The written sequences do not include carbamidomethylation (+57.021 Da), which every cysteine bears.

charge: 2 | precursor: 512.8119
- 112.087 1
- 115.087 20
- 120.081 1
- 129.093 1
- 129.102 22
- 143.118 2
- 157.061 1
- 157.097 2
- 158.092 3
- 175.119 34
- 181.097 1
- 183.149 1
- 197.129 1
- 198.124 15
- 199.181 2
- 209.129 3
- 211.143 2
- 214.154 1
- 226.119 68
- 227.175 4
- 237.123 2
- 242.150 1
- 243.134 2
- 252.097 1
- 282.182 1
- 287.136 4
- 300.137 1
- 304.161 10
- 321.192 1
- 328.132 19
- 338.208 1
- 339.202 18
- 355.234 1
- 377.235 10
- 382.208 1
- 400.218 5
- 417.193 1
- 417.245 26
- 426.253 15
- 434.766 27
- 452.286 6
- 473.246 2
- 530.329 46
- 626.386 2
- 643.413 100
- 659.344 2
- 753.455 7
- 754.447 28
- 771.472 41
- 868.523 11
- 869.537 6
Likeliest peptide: [+43.0058]-IPQLLLER (90%)
Chemical formula: C46H81N13O13
Error: +1.5 ppm
Explained intensity: 88%
Backbone bonds with an ion: 7 of 7
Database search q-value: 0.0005
From protein: ATP-dependent RNA helicase DHX30 (DHX30, Q7L2E3)
Neutral mass: 1023.609 Da
Ion assignments: 175.119 (y1), 304.161 (y2), 417.245 (y3), 530.329 (y4), 643.413 (y5), 771.472 (y6), 868.523 (y7), 434.766 (y7++), 157.097 (b1), 382.208 (b3), 158.092 (y1-NH3), 287.136 (y2-NH3), 400.218 (y3-NH3), 626.386 (y5-NH3), 753.455 (y6-H2O), 754.447 (y6-NH3), 377.235 (y6-H2O++), 426.253 (y7-NH3++), 129.102 (a1), 198.124 (int. PQ-CO), 199.181 (int. LL-CO), 214.154 (int. QL-CO), 226.119 (int. PQ), 227.175 (int. LL), 242.150 (int. QL), 243.134 (int. LE), 339.202 (int. PQL), 355.234 (int. QLL), 452.286 (int. PQLL), 112.087 (imm(R-NH3))

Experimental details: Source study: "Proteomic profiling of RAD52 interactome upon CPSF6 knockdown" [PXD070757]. The sample under study is from Homo sapiens. The study maps proteins that co-purify with FLAG-tagged RAD52 in HEK293T cells and asks how the interactome changes when CPSF6 is depleted by shRNA. RAD52-FLAG pulldowns from CPSF6-knockdown and control-shRNA cells are compared, with an empty-vector FLAG pulldown as background control. Cells lysed in HEPES/Triton buffer, anti-FLAG M2 agarose immunoprecipitation, SDS elution, short SDS-PAGE run, in-gel trypsin digestion, nanoLC-MS/MS on Q Exactive. Sample conditions: strain: HEK293T; material: cells; treatment: RAD52-FLAG bait; extract: anti-FLAG immunoprecipitation. Digested with trypsin. Run on Q Exactive, fragmented with HCD.